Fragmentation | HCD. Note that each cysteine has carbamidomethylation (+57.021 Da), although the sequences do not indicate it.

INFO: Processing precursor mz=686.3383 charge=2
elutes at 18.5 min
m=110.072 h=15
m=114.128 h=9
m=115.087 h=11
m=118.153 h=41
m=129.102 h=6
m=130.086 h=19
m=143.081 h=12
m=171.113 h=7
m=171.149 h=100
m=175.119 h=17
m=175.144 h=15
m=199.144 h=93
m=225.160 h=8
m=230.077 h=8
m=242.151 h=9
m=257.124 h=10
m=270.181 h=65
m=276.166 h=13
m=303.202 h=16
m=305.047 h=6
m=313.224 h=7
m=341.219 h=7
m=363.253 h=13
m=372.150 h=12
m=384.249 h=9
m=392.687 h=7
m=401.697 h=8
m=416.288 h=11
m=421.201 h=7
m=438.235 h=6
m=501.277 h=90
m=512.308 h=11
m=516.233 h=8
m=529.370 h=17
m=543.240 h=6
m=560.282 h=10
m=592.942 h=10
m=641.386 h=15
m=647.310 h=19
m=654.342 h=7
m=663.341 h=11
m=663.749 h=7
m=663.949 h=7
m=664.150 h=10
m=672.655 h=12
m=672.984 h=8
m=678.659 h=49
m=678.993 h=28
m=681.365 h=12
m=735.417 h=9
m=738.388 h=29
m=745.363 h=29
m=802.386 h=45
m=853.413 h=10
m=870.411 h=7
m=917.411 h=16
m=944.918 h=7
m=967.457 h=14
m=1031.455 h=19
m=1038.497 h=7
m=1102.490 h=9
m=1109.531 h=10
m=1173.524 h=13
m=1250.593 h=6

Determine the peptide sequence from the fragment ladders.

Precursor m/z 686.3383 at 2+ works out to 1370.662 Da neutral mass.

y ladder as read from the C-terminus, with water plus a proton (19.018) as the base:
y1 175.119: +156.101 = R
y2 276.166: +101.047 = T
y4 501.277: +225.111 = possibly P + Q
y6 745.363: +244.086 = possibly D + E, or M(+15.99) + P
y7 802.386: +57.023 = G
y8 917.411: +115.025 = D
y9 1031.455: +114.044 = N
y10 1102.490: +71.035 = A
y11 1173.524: +71.034 = A
Delta mass, final y ion to intact peptide (MH+): 198.15 = a gap consistent with V + V

Reading from the N-terminal end, the b series starts at a proton (1.007):
b2 199.144: +198.137 = a gap consistent with V + V
b3 270.181: +71.037 = A
b4 341.219: +71.038 = A

Putting the steps together: (198.137 Da)AANDG(244.086 Da)(225.111 Da)TR. This is not a full sequence.

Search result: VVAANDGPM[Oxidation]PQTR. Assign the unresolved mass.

198.137 = VV (calculated 198.137)
244.086 = PM[Oxidation] (calculated 244.088)
225.111 = PQ (calculated 225.111)
Total: 1370.661 Da calculated, 1370.662 Da from the precursor.

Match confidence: secure
What each peak is: 115.09 internal AA-CO, 143.08 internal AA, 171.11 internal VA, 171.15 a2, 175.12 y1, 199.14 b2, 230.08 internal ND, 242.15 internal VAA, 257.12 internal AAN, 270.18 b3, 276.17 y2, 313.22 a4, 341.22 b4, 372.15 internal AAND, 392.69 y7-H2O^2, 401.70 y7^2, 438.24 b5-NH3, 501.28 y4, 516.23 y9^2, 543.24 y10-NH3^2, 654.34 p-CH4SO^2, 681.37 y6-CH4SO, 738.39 y7-CH4SO, 745.36 y6, 802.39 y7, 853.41 y8-CH4SO, 917.41 y8, 967.46 y9-CH4SO, 1031.46 y9, 1038.50 y10-CH4SO, 1102.49 y10, 1109.53 y11-CH4SO, 1173.52 y11